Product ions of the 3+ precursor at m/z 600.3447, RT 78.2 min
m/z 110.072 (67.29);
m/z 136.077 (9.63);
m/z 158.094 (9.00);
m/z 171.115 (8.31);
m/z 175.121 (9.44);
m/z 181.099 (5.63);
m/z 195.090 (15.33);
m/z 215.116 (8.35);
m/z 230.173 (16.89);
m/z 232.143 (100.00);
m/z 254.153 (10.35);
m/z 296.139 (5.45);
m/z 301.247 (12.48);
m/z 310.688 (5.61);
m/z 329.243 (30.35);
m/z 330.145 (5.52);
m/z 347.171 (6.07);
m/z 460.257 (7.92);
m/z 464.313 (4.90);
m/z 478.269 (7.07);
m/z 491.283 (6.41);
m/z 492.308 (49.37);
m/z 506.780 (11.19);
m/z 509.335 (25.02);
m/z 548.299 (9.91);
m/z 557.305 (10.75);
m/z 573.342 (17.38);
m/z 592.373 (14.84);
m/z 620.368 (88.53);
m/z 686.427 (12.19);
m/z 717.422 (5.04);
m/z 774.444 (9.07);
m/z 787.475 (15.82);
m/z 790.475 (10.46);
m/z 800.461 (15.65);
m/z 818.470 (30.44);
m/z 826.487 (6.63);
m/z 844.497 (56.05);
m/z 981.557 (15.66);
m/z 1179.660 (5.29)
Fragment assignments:
m/z 175.12: y1 +R
m/z 232.14: y2 +G
m/z 347.17: y3 +D
m/z 460.26: y4 +L
m/z 573.34: y5 +L
m/z 686.43: y6 +I
m/z 787.48: y7 +T
m/z 844.50: y8 +G
m/z 981.56: y9 +H
m/z 491.28: y9++
m/z 1179.66: y11 +PT
m/z 329.24: b1 +(+229.16)-V
m/z 492.31: b2 +Y
m/z 620.37: b3 +Q
m/z 717.42: b4 +P
m/z 818.47: b5 +T
m/z 478.27: b6++ +H
m/z 506.78: b7++ +G
m/z 557.31: b8++ +T
m/z 158.09: y1-NH3
m/z 215.12: y2-NH3
m/z 330.15: y3-NH3
m/z 826.49: y8-H2O
m/z 800.46: b5-H2O
m/z 548.30: b8-H2O++
m/z 301.25: a1
m/z 464.31: a2
m/z 592.37: a3
m/z 790.48: a5
m/z 195.09: internal-HG
m/z 296.14: internal-THG
m/z 110.07: imm H
m/z 136.08: imm Y
m/z 230.17: cleaved tag
Best hit: (+229.16)-VYQPTHGTILLDGR (99%)
Modified residues: a TMT 6/10/11-plex tag on the N-terminus; Chemical formula: C78[13C]4H132N21[15N]O23; Calculated monoisotopic mass: 1797.9940 Da; Mass error: +10.1 ppm; Explained intensity: 92%; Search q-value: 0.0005; Protein match: ABC transporter related (Dhaf_4923, B8G0I1); Position in protein: 60-73; Protein's organism: Desulfitobacterium hafniense; Order not fixed by the main ion series: none

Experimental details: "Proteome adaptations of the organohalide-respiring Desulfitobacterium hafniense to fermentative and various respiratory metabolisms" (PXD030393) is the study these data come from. Taxonomy: Desulfitobacterium hafniense DCB-2. Sample conditions: strain: DCB-2; material: cells; extract: OFF-Gel peptide fraction; fraction: 09. The peptides result from digestion with trypsin. Acquisition: HCD on Orbitrap Fusion Lumos.